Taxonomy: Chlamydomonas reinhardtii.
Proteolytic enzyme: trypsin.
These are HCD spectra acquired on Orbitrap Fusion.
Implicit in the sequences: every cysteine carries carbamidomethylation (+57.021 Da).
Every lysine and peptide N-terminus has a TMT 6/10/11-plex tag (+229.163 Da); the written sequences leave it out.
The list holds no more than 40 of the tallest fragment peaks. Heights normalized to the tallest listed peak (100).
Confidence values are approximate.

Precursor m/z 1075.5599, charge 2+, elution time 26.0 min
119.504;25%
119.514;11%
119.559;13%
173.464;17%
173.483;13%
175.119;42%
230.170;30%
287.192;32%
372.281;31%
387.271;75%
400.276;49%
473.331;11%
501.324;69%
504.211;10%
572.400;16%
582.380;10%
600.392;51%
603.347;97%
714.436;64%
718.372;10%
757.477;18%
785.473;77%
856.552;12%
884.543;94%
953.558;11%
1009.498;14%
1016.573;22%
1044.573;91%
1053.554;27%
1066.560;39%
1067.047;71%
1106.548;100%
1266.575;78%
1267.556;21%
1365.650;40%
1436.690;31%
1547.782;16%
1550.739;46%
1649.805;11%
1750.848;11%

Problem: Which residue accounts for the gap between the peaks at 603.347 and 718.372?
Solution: The match is aspartate (D): gap 115.025, residue mass 115.027.

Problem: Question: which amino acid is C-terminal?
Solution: The residue is arginine (R).

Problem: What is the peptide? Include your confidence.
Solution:
- GITVNAVCPGYADTDLVR (confidence 99%)

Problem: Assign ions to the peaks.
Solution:
175.119  y1
230.170  whole tag
287.192  b1
372.281  a2
387.271  y3
400.276  b2
473.331  a3
501.324  b3
504.211  PGYAD internal
572.400  a4
582.380  b4-H2O
600.392  b4
603.347  y5
714.436  b5
718.372  y6
757.477  a6
785.473  b6
856.552  a7
884.543  b7
1009.498  y9
1016.573  a8
1044.573  b8
1066.560  prec-H2O++
1067.047  prec-NH3++
1106.548  y10
1266.575  y11
1365.650  y12
1436.690  y13
1547.782  b13
1550.739  y14
1649.805  y15
1750.848  y16

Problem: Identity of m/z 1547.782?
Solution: Identity of m/z 1547.782: b13 - the first 13 residues (GITVNAVCPGYAD), charge 1+.

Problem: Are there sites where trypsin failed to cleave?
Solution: None.